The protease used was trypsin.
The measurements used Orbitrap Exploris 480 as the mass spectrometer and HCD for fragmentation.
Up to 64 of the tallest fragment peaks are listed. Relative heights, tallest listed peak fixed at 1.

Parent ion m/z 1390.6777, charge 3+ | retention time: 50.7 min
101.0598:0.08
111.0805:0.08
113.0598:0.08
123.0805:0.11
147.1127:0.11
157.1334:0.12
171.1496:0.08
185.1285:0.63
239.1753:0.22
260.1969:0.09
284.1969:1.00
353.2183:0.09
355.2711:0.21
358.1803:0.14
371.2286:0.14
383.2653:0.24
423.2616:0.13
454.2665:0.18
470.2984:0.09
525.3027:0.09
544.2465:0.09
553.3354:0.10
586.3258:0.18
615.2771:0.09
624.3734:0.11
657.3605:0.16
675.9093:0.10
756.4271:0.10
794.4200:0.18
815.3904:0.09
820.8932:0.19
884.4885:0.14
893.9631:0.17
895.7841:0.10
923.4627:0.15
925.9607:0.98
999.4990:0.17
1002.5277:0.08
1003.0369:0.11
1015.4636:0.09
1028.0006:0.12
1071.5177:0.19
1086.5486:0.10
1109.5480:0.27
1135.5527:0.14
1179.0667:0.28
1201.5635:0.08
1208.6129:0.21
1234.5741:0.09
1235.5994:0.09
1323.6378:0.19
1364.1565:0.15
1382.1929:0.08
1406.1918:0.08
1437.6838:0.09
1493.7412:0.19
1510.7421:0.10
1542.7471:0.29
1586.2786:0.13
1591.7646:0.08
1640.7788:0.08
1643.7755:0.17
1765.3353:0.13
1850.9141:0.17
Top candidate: LAVVSTANQDSPLM[+15.9949]GEAISGASGFPIM[+15.9949]GLDVWEHAYYLK
Certainty: 0.99
Calculated monoisotopic mass: 4169.0126 Da | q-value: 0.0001 | Measured neutral mass: 4169.011 Da
Annotated peaks: 147.1127 is y1, 260.1969 is y2, 423.2616 is y3, 586.3258 is y4, 657.3605 is y5, 794.4200 is y6, 923.4627 is y7, 1109.5480 is y8, 1208.6129 is y9, 1323.6378 is y10, 1493.7412 is y12, 1640.7788 is y13, 820.8932 is y13^2, 1850.9141 is y15, 925.9607 is y15^2, 1028.0006 is y17^2, 1071.5177 is y18^2, 1135.5527 is y20^2, 1179.0667 is y21^2, 1235.5994 is y22^2, 1364.1565 is y25^2, 1437.6838 is y26^2, 1542.7471 is y28^2, 1643.7755 is y30^2, 185.1285 is b2, 284.1969 is b3, 383.2653 is b4, 470.2984 is b5, 756.4271 is b8, 884.4885 is b9, 1086.5486 is b11, 893.9631 is y15-CH4SO^2, 1510.7421 is y28-CH4SO^2, 553.3354 is b6-H2O, 624.3734 is b7-H2O, 157.1334 is a2, 355.2711 is a4, 358.1803 is internal PLM[+15.9949], 544.2465 is internal PLM[+15.9949]GE, 615.2771 is internal PLM[+15.9949]GEA